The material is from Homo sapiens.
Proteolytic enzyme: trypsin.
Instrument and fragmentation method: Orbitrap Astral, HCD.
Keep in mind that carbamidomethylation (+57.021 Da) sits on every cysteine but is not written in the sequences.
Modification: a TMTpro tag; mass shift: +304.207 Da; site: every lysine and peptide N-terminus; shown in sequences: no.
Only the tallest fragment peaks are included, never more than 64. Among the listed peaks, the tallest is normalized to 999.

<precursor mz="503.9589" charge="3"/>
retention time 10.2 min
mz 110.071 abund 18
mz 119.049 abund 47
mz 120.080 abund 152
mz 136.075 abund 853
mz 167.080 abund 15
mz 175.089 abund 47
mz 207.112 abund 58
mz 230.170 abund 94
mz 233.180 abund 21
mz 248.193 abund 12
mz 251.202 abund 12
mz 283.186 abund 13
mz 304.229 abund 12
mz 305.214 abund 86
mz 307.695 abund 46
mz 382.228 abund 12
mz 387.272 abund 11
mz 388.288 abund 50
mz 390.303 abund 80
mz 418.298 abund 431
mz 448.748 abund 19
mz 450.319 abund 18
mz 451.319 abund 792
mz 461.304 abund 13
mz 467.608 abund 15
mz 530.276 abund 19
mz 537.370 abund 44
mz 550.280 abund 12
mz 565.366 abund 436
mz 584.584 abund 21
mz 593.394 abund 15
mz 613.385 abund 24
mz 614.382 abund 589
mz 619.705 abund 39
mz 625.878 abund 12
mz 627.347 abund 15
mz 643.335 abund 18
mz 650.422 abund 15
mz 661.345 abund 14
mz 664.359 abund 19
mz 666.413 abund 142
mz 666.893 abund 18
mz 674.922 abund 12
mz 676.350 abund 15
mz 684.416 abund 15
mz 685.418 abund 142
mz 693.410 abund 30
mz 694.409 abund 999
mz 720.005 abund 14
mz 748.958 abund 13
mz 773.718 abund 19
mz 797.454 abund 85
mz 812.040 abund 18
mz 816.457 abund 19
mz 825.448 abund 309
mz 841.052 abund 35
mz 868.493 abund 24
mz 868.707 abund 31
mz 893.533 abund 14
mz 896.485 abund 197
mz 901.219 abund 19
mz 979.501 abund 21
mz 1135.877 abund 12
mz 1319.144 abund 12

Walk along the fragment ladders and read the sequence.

The precursor's neutral mass is 1508.855 Da, given m/z 503.9589 and charge 3+.

y ladder from the C-terminus, baseline water + proton = 19.018:
y1 451.319: +432.301 = K(+304.21)
y2 614.382: +163.063 = Y
y3 685.418: +71.036 = A
y4 816.457: +131.039 = M
The whole peptide (MH+) lies 693.41 above the last y ion, matching an unassigned stretch

b ions read from the N-terminal end; the starting point is a proton (1.007):
b1 418.298: +417.291 = L/I with the terminal +304.21
b2 565.366: +147.068 = F
b3 694.409: +129.043 = E
b4 825.448: +131.039 = M
b5 896.485: +71.037 = A
From the last b ion to the whole peptide (MH+ - H2O): 595.37 = a gap that could be K(+304.21) + Y

The assignment is LFEMAYK, and calculation gives its mass as 1508.856 Da. Telling L from I takes more than these masses.

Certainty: 99%
Ion assignments: b3 at 694.409 | Imm-Y at 136.075 | y1 at 451.319 | y2 at 614.382 | b2 at 565.366 | b1 at 418.298 | b4 at 825.448 | b5 at 896.485 | Imm-F at 120.080 | a3 at 666.413 | y3 at 685.418 | tag ion at 305.214 | a4 at 797.454 | a1 at 390.303 | y2++ at 307.695 | a2 at 537.370 | a5 at 868.493 | y4 at 816.457